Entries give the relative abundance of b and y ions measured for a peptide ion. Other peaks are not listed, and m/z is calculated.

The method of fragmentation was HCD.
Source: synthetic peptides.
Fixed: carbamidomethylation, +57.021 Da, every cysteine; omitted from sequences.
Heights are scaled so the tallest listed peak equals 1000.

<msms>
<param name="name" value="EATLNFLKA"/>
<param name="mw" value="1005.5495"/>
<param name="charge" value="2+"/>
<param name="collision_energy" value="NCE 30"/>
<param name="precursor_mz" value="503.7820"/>
<peak_mz>877.514 806.477 705.429 592.345 529.262 478.302 403.742 331.234 302.135 218.150 201.087</peak_mz>
<abundance>70 570 390 1000 40 460 60 330 50 1000 220</abundance>
<assignment>"y8" "y7" "y6" "y5" "b5" "y4" "y7 2+" "y3" "b3" "y2" "b2"</assignment>
</msms>

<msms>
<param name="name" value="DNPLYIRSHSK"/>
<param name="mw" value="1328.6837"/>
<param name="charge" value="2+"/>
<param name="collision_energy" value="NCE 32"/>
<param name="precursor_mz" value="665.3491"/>
<peak_mz>1100.621 1096.553 1003.568 959.495 890.484 872.462 727.421 614.337 607.836 592.296 550.814 502.288 458.236 440.214 371.204 327.130 234.145 230.077 147.113</peak_mz>
<abundance>280 120 210 30 590 60 260 120 170 60 1000 20 20 90 20 180 190 350 60</abundance>
<assignment>"y9" "b9" "y8" "b8" "y7" "b7" "y6" "y5" "y10 2+" "b10 2+" "y9 2+" "y8 2+" "y4" "b4" "y3" "b3" "y2" "b2" "y1"</assignment>
</msms>

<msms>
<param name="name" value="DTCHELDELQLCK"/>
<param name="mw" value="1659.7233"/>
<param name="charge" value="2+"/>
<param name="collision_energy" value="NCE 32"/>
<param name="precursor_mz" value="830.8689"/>
<peak_mz>1514.625 1444.656 1354.594 1284.625 1241.510 1147.566 1113.452 1018.524 1000.368 905.440 871.325 790.413 773.355 756.298 722.832 661.370 643.214 642.816 621.259 557.229 548.286 514.171 500.687 420.228 377.113 307.143 217.082 147.113</peak_mz>
<abundance>20 20 140 160 330 350 380 370 540 210 310 150 140 250 210 130 470 400 40 70 180 290 80 480 60 1000 50 230</abundance>
<assignment>"b12" "y11" "b11" "y10" "b10" "y9" "b9" "y8" "b8" "y7" "b7" "y6" "y12 2+" "b6" "y11 2+" "y5" "b5" "y10 2+" "b10 2+" "b9 2+" "y4" "b4" "b8 2+" "y3" "b3" "y2" "b2" "y1"</assignment>
</msms>

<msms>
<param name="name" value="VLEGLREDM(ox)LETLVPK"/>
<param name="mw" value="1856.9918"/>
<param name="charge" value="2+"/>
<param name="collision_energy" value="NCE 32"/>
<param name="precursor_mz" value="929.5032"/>
<peak_mz>1614.841 1516.804 1515.772 1402.688 1301.641 1059.514 912.479 797.452 758.906 701.848 668.409 651.324 586.803 557.366 530.261 456.318 343.234 342.202 244.166 213.160 147.113</peak_mz>
<abundance>180 70 80 70 40 60 80 10 20 100 20 90 50 20 70 10 80 20 1000 80 110</abundance>
<assignment>"b14" "y13" "b13" "b12" "b11" "b9" "b8" "b7" "y13 2+" "b12 2+" "b6" "b11 2+" "b10 2+" "y5" "b9 2+" "y4" "y3" "b3" "y2" "b2" "y1"</assignment>
</msms>

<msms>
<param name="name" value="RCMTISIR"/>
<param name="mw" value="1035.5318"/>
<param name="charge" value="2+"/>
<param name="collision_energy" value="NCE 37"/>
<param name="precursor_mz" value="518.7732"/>
<peak_mz>880.438 862.427 749.343 720.407 662.311 589.367 549.227 488.319 448.180 440.723 375.235 375.175 317.139 288.203 275.117 175.119</peak_mz>
<abundance>380 150 430 260 190 140 200 60 50 20 60 50 30 70 30 1000</abundance>
<assignment>"y7" "b7" "b6" "y6" "b5" "y5" "b4" "y4" "b3" "y7 2+" "y3" "b6 2+" "b2" "y2" "b4 2+" "y1"</assignment>
</msms>

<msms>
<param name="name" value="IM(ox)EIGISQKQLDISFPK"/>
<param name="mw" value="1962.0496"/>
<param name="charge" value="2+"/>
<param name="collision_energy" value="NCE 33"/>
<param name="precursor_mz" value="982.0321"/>
<peak_mz>1702.937 1573.895 1460.811 1403.789 1372.714 1290.705 1203.673 1144.603 1075.615 947.520 925.490 851.972 819.461 787.451 730.909 706.377 673.359 645.856 591.350 560.275 503.253 478.266 391.234 390.169 261.127 244.166 147.113</peak_mz>
<abundance>50 50 190 40 40 240 40 30 100 70 30 40 70 100 70 80 50 30 180 120 60 160 140 480 300 1000 130</abundance>
<assignment>"y15" "y14" "y13" "y12" "b12" "y11" "y10" "b10" "y9" "y8" "y16 2+" "y15 2+" "y7" "y14 2+" "y13 2+" "y6" "b6" "y11 2+" "y5" "b5" "b4" "y4" "y3" "b3" "b2" "y2" "y1"</assignment>
</msms>

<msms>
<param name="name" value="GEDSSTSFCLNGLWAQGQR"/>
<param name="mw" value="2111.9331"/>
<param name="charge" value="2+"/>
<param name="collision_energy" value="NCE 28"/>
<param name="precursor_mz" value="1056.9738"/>
<peak_mz>1637.785 1536.738 1449.706 1368.574 1302.637 1198.468 1142.607 1029.522 971.341 915.480 906.428 858.458 811.310 745.374 664.242 577.210 559.295 488.258 476.162 389.130 360.199 303.178 302.098 187.071 175.119</peak_mz>
<abundance>90 370 350 40 710 80 390 830 40 650 20 200 90 1000 50 90 790 470 40 90 510 30 70 30 170</abundance>
<assignment>"y14" "y13" "y12" "b13" "y11" "b11" "y10" "y9" "b9" "y8" "y16 2+" "y7" "b8" "y6" "b7" "b6" "y5" "y4" "b5" "b4" "y3" "y2" "b3" "b2" "y1"</assignment>
</msms>

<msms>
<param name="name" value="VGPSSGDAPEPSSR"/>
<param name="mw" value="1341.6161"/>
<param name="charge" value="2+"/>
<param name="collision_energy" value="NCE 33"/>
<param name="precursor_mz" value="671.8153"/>
<peak_mz>1243.555 1186.533 1089.481 1002.449 915.417 897.395 858.395 743.368 672.331 671.299 622.281 600.262 593.770 575.278 485.235 446.236 428.214 372.188 349.183 341.182 262.151 254.150 175.119 157.097</peak_mz>
<abundance>30 40 230 360 360 30 150 550 1000 50 360 40 950 40 10 530 30 10 30 50 30 30 50 150</abundance>
<assignment>"y13" "y12" "y11" "y10" "y9" "b10" "y8" "y7" "y6" "b8" "y13 2+" "b7" "y12 2+" "y5" "b6" "y4" "b5" "y7 2+" "y3" "b4" "y2" "b3" "y1" "b2"</assignment>
</msms>

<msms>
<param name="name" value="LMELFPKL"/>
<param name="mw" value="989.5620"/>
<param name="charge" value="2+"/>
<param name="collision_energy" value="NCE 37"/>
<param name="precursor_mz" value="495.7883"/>
<peak_mz>877.485 746.445 617.402 504.318 487.258 374.174 357.250 260.197 245.132 132.102</peak_mz>
<abundance>60 90 50 220 20 230 1000 300 190 70</abundance>
<assignment>"y7" "y6" "y5" "y4" "b4" "b3" "y3" "y2" "b2" "y1"</assignment>
</msms>